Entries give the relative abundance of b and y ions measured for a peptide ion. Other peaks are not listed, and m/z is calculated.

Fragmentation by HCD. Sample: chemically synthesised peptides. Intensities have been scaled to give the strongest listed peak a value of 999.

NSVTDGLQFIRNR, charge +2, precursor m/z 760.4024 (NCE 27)
175.119 40 y1
202.082 23 b2
289.162 15 y2
301.151 25 b3
402.198 24 b4
502.293 999 y8++
559.807 31 y9++
703.381 23 y12++
833.474 23 y6
1219.654 27 y10
1345.686 29 b12

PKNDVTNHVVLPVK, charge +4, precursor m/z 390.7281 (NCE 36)
147.113 764 y1
170.603 5 b3++
172.121 60 y3++
226.155 285 b2
228.116 274 b4++
246.181 318 y2
277.650 24 b5++
302.819 13 b8+++
335.842 11 b9+++
336.206 64 y9+++
340.198 163 b3
343.234 999 y3
385.196 21 b7++
396.261 114 y7++
453.282 21 y8++
453.725 655 b8++
455.225 410 b4
456.318 216 y4
503.259 316 b9++
552.793 115 b10++
554.293 74 b5
555.386 131 y5
609.336 10 b11++
654.455 82 y6
769.384 191 b7
791.514 29 y7
906.443 133 b8
1005.511 9 b9

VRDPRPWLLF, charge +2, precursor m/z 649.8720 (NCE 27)
166.086 24 y1
256.177 17 b2
279.170 26 y2
371.204 904 b3
510.791 14 b8++
567.333 73 b9++
624.358 28 b5
675.386 27 y5
928.540 999 y7
1043.567 23 y8

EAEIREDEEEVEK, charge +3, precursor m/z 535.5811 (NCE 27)
147.113 237 y1
201.087 76 b2
276.155 127 y2
375.224 113 y3
504.266 234 y4
581.765 999 y9++
633.309 199 y5
638.307 590 y10++
702.828 596 y11++
738.347 162 y12++
762.352 178 y6
877.379 89 y7

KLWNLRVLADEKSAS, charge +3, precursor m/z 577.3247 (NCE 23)
106.050 250 y1
177.087 136 y2
242.186 173 b2
264.119 82 y3
392.214 37 y4
406.250 72 b6++
428.266 40 b3
455.785 38 b7++
512.327 149 b8++
521.257 278 y5
542.309 930 b4
547.845 54 b9++
594.833 61 y11++
605.359 371 b10++
636.284 57 y6
651.854 116 y12++
669.880 130 b11++
707.321 105 y7
733.928 350 b12++
744.894 936 y13++
777.444 78 b13++
801.436 999 y14++
812.962 39 b14++
919.473 39 y9

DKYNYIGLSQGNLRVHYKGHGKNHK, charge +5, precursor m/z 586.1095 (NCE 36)
147.113 560 y1
244.129 211 b2
261.121 20 b4++
284.172 311 y2
292.169 130 y5++
342.653 60 b5++
360.699 105 y6++
398.215 160 y3
407.193 188 b3
427.706 21 b7++
453.257 131 y8++
521.235 574 b4
534.789 187 y9++
563.313 46 y14+++
582.320 326 y15+++
583.331 274 y5
603.318 101 y10++
620.323 43 b16+++
625.007 218 y16+++
654.017 825 y17+++
684.299 999 b5
691.712 124 y18+++
710.719 754 y19+++
720.390 114 y6
730.903 30 y12++
748.414 70 y20+++
777.411 350 y7
787.445 53 y13++
797.383 46 b6
844.466 42 y14++
854.404 182 b7
872.977 298 y15++
905.506 116 y8
937.006 85 y16++
980.522 247 y17++
1068.570 50 y9

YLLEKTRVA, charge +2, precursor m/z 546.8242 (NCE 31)
189.123 12 y2
277.155 494 b2
287.687 43 y5++
345.224 37 y3
352.208 38 y6++
390.239 71 b3
408.751 481 y7++
446.272 196 y4
452.766 102 b7++
465.293 300 y8++
502.300 42 b8++
519.281 25 b4
574.367 381 y5
647.376 5 b5
703.410 619 y6
748.424 7 b6
816.494 999 y7
904.525 8 b7
929.578 81 y8

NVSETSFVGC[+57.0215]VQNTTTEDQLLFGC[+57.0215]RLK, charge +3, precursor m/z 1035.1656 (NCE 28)
147.113 20 y1
214.119 465 b2
301.151 82 b3
416.298 53 y3
430.193 68 b4
531.241 73 b5
576.329 35 y4
618.273 46 b6
633.350 269 y5
740.385 38 y12++
765.341 50 b7
780.419 264 y6
790.909 40 y13++
864.410 54 b8
893.503 153 y7
898.454 72 y15++
921.431 17 b9
962.483 121 y16++
1006.587 62 y8
1012.018 122 y17++
1092.033 140 y18++
1120.544 999 y19++
1134.645 213 y9
1170.078 413 y20++
1243.612 227 y21++
1249.672 87 y10
1287.128 240 y22++
1337.652 199 y23++
1378.715 62 y11
1402.173 63 y24++
1445.689 336 y25++
1479.762 78 y12
1580.810 89 y13
1681.858 65 y14
1795.901 44 y15
1923.959 37 y16

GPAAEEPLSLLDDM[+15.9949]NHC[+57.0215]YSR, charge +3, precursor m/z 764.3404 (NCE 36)
155.081 999 b2
175.119 181 y1
226.119 925 b3
262.151 140 y2
297.156 192 b4
361.656 31 y5++
418.677 16 y6++
425.214 217 y3
426.198 106 b5
492.195 54 y7++
549.708 48 y8++
555.241 68 b6
585.245 400 y4
607.222 51 y9++
663.764 66 y10++
720.306 35 y11++
722.304 216 y5
763.822 104 y12++
765.378 39 b8
836.347 191 y6
868.890 143 y14++
983.382 97 y7
1098.409 106 y8
1213.436 235 y9
1326.520 144 y10
1439.604 50 y11
1526.636 68 y12

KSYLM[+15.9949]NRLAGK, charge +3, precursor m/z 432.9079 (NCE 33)
147.113 444 y1
204.134 788 y2
216.134 110 b2
275.171 372 y3
329.703 61 y6++
379.198 52 b3
388.255 81 y4
403.221 134 y7++
455.234 119 b7++
459.763 721 y8++
492.282 92 b4
541.295 362 y9++
575.805 145 b10++
584.811 999 y10++
658.399 658 y6
805.435 698 y7
918.519 505 y8

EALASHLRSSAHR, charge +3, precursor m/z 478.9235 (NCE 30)
175.119 170 y1
201.087 106 b2
314.171 11 b3
357.194 45 y6++
413.736 86 y7++
482.265 194 y8++
483.262 11 b9++
525.781 637 y9++
526.778 13 b10++
557.279 35 y5
561.300 999 y10++
562.296 17 b11++
617.842 540 y11++
653.360 98 y12++

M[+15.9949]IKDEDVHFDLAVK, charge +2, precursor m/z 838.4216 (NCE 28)
147.113 225 y1
246.181 223 y2
261.127 322 b2
317.218 269 y3
430.302 192 y4
623.774 345 b10++
680.316 464 b11++
692.398 299 y6
708.362 723 y12++
715.835 999 b12++
748.318 196 b6
765.369 616 b13++
928.525 240 y8
1043.552 252 y9
1287.622 321 y11
1415.717 326 y12

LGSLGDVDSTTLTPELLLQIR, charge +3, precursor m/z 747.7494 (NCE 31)
171.113 66 b2
175.119 121 y1
258.145 109 b3
288.203 79 y2
371.229 22 b4
416.262 147 y3
491.308 479 y8++
529.346 283 y4
541.832 41 y9++
543.277 24 b6
642.430 209 y5
755.514 308 y6
757.373 56 b8
884.556 107 y7
981.609 999 y8
1046.500 45 b11
1082.657 146 y9
1159.584 39 b12
1195.741 28 y10
1260.632 30 b13

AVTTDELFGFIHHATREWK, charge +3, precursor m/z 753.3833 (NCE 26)
147.113 87 y1
171.113 207 b2
272.160 53 b3
662.849 41 y10++
691.360 178 y11++
764.894 312 y12++
821.436 162 y13++
885.957 155 y14++
898.958 40 b16++
927.480 35 y7
934.452 46 b9
943.471 459 y15++
963.479 33 b17++
993.995 470 y16++
1044.519 999 y17++